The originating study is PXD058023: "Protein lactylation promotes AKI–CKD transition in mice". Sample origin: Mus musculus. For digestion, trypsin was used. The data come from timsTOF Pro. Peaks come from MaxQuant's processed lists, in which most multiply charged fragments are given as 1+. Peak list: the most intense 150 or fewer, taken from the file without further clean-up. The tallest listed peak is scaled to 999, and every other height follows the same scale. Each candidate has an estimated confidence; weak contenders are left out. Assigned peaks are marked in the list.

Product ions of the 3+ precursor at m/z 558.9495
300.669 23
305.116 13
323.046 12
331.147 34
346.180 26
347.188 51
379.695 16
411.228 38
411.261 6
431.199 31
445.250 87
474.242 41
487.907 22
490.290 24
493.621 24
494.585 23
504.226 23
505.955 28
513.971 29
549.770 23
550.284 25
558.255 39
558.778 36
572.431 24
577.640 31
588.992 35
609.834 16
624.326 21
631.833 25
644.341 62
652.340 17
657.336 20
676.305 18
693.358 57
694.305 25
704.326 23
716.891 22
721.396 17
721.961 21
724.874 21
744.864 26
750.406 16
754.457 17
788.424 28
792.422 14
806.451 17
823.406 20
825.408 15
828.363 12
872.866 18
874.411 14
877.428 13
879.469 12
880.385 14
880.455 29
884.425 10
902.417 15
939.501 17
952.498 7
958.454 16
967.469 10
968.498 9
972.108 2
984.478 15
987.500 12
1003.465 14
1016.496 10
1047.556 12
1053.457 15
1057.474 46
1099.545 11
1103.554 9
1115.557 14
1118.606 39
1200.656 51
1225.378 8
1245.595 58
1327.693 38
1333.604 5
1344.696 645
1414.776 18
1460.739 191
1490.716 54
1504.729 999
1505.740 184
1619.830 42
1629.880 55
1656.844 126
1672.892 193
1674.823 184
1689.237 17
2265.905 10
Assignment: unassigned
Measured neutral mass: 1673.827 Da